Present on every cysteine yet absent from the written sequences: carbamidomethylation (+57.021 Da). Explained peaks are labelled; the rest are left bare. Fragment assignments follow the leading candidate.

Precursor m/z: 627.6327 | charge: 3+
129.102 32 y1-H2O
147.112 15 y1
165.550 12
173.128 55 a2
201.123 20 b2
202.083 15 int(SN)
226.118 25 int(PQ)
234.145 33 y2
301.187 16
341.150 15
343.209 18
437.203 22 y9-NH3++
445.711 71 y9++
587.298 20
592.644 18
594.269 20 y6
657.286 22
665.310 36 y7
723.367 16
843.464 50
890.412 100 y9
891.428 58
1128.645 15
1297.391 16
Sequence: TVSNSSTSNIPQASASDSK, 90%
Calculated mass: 1879.8759 Da
Mass error: +0.2 ppm
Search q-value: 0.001
Protein: Endoribonuclease dcr-1 (dcr-1, P34529)
Residues: 961-979
Taxon: Caenorhabditis elegans
Measured neutral mass: 1879.876 Da

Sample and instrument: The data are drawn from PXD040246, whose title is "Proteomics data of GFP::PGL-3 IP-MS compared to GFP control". The sample material stems from Caenorhabditis elegans. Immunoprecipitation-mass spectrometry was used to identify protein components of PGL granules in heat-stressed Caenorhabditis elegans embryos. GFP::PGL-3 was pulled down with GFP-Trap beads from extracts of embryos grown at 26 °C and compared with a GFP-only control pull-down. Conditions of this sample: material: embryos; treatment: heat stress (26 °C); extract: GFP-Trap immunoprecipitation. Proteolytic enzyme: trypsin. For these measurements the instrument was Orbitrap Exploris 480 and fragmentation was done by HCD.